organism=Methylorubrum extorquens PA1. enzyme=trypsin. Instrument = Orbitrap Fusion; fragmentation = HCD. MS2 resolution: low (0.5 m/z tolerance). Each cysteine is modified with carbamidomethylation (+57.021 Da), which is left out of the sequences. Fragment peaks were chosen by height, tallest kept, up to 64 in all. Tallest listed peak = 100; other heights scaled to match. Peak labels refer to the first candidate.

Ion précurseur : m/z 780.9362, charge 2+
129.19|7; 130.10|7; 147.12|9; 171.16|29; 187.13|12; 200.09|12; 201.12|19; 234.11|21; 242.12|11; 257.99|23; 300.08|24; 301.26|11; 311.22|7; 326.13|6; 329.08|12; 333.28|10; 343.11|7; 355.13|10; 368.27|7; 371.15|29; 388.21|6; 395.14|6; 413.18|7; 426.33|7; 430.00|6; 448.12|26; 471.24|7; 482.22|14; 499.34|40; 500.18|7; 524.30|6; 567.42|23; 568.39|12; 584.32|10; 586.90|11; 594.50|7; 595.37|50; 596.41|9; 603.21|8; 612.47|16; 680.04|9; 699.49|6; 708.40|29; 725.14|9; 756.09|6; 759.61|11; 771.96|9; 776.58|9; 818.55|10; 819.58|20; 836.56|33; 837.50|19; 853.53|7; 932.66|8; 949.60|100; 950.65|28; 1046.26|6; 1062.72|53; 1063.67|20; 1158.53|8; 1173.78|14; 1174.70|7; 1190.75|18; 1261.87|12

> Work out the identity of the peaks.
* 129.19 = y1-H2O
* 130.10 = y1-NH3
* 147.12 = y1
* 171.16 = b2
* 234.11 = y2
* 300.08 = b3
* 333.28 = y3
* 343.11 = a4
* 371.15 = b4
* 448.12 = y4
* 471.24 = a5
* 482.22 = b5-NH3
* 499.34 = b5
* 500.18 = b5 isotope
* 584.32 = a6
* 594.50 = b6-H2O
* 595.37 = y5
* 596.41 = y5 isotope
* 612.47 = b6
* 708.40 = y6
* 771.96 = parent-H2O 2+
* 818.55 = y7-H2O
* 836.56 = y7
* 837.50 = y7 isotope
* 853.53 = b8
* 932.66 = y8-NH3
* 949.60 = y8
* 950.65 = y8 isotope
* 1062.72 = y9
* 1063.67 = y9 isotope
* 1173.78 = y10-NH3
* 1174.70 = y10-NH3 isotope
* 1190.75 = y10
* 1261.87 = y11

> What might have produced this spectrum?
LGEAQILQIFDVSK (firm)

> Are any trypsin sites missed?
None.

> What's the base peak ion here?
The peak at m/z 949.60 is the ion y8, which here means the last 8 residues (LQIFDVSK), charge 1+.

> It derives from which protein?
Translation initiation factor IF-2 (infB, A0A2N9AQR3), residues 895 to 908.

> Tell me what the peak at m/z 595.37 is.
The ion at m/z 595.37 is y5, corresponding to the last 5 residues (FDVSK), charge 1+.